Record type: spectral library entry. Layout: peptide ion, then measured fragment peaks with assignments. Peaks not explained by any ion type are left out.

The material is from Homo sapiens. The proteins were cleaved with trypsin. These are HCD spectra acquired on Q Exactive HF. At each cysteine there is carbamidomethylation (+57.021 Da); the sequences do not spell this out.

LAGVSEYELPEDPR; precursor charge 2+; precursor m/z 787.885
129.065 | 2% "int AG"
129.102 | 11% "int GV-CO"
136.076 | 11% "imm. Y"
157.097 | 3% "int GV"
157.133 | 7% "a(2)"
159.112 | 3% "int VS-CO"
169.097 | 2% "int VS-H2O"
175.118 | 8% "y(1)"
185.128 | 9% "b(2)"
187.107 | 2% "int VS"
214.154 | 2% "a(3)"
217.081 | 8% "int SE"
228.133 | 2% "int AGV"
242.149 | 22% "b(3)"
243.133 | 2% "int EL"
244.128 | 2% "int GVS"
245.076 | 8% "int ED"
254.162 | 2% "y(2)-H2O"
255.145 | 2% "y(2)-NH3"
272.171 | 100% "y(2)"
293.113 | 2% "int EY"
380.144 | 2% "int SEY"
509.186 | 2% "int SEYE"
539.282 | 2% "b(6)-H2O"
613.292 | 18% "y(5)"
702.348 | 11% "b(7)-H2O"
726.378 | 6% "y(6)"
849.399 | 2% "b(8)"
855.419 | 8% "y(7)"
1018.480 | 8% "y(8)"
1147.523 | 4% "y(9)"
1234.552 | 14% "y(10)"
P(correct): 0.99